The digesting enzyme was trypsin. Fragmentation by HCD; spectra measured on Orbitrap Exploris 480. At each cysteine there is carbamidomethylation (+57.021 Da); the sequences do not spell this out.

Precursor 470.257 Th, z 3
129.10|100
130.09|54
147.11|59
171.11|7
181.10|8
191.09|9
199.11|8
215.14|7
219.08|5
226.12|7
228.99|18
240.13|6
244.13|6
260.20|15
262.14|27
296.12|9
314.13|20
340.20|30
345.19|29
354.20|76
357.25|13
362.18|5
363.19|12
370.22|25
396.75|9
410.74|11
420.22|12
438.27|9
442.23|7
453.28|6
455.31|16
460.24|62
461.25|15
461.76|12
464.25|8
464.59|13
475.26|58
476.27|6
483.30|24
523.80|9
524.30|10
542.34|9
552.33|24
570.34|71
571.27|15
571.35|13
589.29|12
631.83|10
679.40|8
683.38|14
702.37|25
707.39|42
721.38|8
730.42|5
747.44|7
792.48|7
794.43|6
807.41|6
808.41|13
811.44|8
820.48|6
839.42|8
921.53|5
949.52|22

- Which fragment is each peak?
  y(1) = 147.11; y(2) = 262.14; y(3) = 363.19; y(4) = 460.24; y(5) = 589.29; y(6) = 702.37; y(7) = 839.42; y(7)++ = 420.22; b(3) = 370.22; b(4) = 483.30; b(5) = 570.34; b(6) = 707.39; b(6)++ = 354.20; b(7) = 820.48; b(7)++ = 410.74; b(8) = 949.52; b(8)++ = 475.26; b(9)++ = 523.80; b(11)++ = 631.83; y(1)-H2O = 129.10; y(1)-NH3 = 130.09; y(2)-H2O = 244.13; y(4)-H2O = 442.23; y(5)-H2O = 571.27; b(5)-H2O = 552.33; b(6)-H2O++ = 345.19; a(4) = 455.31; a(5) = 542.34; a(6) = 679.40; a(7) = 792.48; a(8) = 921.53; precursor-H2O+++ = 464.25; precursor-NH3+++ = 464.59; int(PT-CO) = 171.11; int(PT-H2O) = 181.10; int(PT) = 199.11; int(PTD-H2O) = 296.12; int(PTD) = 314.13; b(9)++ 13C = 524.30

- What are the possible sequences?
    RVNISHLEPTDK, probability 0.99

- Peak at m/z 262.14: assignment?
  m/z 262.14 corresponds to y(2), i.e. the last 2 residues (DK), charge 1+.

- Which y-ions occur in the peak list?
  y1, y2, y3, y4, y5, y6 and y7.

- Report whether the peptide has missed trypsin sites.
  1, C-terminal to R1.

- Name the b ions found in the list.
  b3, b4, b5, b6, b7, b8, b9 and b11.